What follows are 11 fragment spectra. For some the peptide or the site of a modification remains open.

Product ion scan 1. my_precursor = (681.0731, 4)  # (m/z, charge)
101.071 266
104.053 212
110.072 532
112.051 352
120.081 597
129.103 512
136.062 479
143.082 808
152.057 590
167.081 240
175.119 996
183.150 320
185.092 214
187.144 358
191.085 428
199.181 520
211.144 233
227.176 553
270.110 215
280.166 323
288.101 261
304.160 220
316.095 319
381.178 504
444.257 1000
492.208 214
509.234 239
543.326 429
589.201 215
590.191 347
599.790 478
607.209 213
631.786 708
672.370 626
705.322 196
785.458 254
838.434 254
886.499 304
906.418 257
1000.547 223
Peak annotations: none made
Peptide: no reliable match

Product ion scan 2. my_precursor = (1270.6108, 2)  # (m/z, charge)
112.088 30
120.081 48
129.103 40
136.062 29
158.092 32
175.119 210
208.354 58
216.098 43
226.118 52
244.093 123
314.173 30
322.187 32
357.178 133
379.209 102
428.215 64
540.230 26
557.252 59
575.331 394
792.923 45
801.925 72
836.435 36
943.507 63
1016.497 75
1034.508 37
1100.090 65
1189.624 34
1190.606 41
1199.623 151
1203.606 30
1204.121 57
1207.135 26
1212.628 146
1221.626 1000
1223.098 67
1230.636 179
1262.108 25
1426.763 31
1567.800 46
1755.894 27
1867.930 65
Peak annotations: {"175.119": "y1 +R", "322.187": "y2 +F", "379.209": "y3 +G", "575.331": "y5 +PV", "244.093": "b2 +NE", "357.178": "b3 +L", "428.215": "b4 +A", "1426.763": "b13", "158.092": "y1-NH3", "1016.497": "y10-H3PO4", "792.923": "y15-H3PO4 2+", "836.435": "y16-H3PO4 2+", "943.507": "y18-H3PO4 2+", "1100.090": "y21-H3PO4 2+", "540.230": "b5-NH3", "1867.930": "b18-H3PO4", "216.098": "a2", "1221.626": "prec-H3PO4 2+", "1262.108": "prec-NH3 2+", "314.173": "ELA internal", "112.088": "Imm-R-NH3", "120.081": "Imm-F"}
Peptide: NELAELTSPTLTRPGSMS[Phospho]PVGFR, 0.60; or NELAELTS[Phospho]PTLTRPGSMSPVGFR, 0.25; or NELAELTSPTLT[Phospho]RPGSMSPVGFR, 0.05
Positional isomers that this scan does not fully resolve.

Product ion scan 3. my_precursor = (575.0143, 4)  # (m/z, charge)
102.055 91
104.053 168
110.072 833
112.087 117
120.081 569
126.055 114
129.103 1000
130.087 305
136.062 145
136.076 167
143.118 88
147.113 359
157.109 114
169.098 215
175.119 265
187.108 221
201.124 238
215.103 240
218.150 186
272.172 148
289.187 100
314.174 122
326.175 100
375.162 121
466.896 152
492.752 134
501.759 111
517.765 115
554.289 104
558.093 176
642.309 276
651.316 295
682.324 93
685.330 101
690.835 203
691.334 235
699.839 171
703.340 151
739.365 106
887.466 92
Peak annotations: none made
Peptide: no reliable match

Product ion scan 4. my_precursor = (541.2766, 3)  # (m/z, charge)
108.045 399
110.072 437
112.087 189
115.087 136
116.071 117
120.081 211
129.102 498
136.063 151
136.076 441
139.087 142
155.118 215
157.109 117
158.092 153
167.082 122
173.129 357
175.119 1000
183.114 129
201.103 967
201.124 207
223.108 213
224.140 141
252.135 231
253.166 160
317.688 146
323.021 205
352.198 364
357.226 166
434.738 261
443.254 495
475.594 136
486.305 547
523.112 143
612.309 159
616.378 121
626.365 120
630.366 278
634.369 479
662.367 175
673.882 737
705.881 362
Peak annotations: none made
Peptide: not identified

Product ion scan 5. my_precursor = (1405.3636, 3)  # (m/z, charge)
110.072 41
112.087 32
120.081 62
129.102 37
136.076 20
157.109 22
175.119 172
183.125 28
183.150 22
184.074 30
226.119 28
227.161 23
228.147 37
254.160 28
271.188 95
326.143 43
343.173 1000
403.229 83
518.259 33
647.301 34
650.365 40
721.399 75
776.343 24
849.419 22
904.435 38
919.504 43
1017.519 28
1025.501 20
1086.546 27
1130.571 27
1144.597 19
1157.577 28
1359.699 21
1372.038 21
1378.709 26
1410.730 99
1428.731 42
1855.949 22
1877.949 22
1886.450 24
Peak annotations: none made
Peptide: unassigned

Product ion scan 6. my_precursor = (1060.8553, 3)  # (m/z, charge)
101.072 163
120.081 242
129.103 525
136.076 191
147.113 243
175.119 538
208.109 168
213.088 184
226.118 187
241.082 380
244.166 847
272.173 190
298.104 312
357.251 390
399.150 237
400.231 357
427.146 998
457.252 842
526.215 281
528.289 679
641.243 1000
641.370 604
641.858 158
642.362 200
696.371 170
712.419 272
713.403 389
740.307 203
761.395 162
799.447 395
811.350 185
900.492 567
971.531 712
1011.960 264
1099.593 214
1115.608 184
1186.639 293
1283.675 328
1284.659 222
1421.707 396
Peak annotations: none made
Peptide: no confident match

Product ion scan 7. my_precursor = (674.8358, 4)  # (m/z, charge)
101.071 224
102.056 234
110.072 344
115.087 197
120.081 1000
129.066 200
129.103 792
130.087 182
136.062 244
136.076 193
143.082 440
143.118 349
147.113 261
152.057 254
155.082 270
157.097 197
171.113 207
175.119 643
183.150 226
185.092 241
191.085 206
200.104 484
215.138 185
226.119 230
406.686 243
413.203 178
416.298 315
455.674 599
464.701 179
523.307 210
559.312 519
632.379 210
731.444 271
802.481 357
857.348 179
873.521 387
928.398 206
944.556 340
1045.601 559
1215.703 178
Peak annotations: none made
Peptide: no reliable match

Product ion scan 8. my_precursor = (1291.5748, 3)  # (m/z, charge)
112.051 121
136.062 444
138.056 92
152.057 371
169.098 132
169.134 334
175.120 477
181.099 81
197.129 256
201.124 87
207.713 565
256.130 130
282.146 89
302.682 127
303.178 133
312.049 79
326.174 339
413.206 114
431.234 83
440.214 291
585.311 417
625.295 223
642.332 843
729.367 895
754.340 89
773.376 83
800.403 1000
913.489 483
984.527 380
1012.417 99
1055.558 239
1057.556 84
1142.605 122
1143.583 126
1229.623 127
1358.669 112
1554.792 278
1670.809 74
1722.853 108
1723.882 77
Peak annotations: none made
Peptide: no peptide assigned

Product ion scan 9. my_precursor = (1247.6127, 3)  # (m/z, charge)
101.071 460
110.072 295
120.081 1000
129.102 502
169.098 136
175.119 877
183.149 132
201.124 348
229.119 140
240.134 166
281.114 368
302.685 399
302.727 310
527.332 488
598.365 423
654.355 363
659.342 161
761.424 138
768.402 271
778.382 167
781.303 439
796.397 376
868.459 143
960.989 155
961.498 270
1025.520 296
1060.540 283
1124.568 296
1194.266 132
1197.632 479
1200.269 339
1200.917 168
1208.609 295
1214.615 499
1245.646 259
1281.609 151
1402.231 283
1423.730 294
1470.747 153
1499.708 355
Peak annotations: none made
Peptide: unidentified

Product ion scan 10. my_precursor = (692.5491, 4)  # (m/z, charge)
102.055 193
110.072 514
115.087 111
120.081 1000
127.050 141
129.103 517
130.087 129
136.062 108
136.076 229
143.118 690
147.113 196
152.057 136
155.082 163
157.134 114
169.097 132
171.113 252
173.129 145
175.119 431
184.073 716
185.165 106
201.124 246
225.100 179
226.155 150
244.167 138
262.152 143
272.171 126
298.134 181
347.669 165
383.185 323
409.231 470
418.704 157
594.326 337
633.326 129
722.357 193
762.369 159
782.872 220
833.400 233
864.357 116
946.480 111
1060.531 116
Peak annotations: none made
Peptide: no reliable match

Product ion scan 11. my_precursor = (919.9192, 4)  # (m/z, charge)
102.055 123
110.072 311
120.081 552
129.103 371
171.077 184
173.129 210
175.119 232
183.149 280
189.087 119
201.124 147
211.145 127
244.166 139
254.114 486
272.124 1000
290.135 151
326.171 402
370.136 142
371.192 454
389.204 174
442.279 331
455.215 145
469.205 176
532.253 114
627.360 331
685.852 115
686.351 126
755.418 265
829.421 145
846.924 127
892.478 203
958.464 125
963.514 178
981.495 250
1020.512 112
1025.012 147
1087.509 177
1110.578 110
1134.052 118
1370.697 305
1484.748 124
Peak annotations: none made
Peptide: no peptide assigned

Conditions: The sample was sourced from Neurospora crassa. Source instrument: Q Exactive.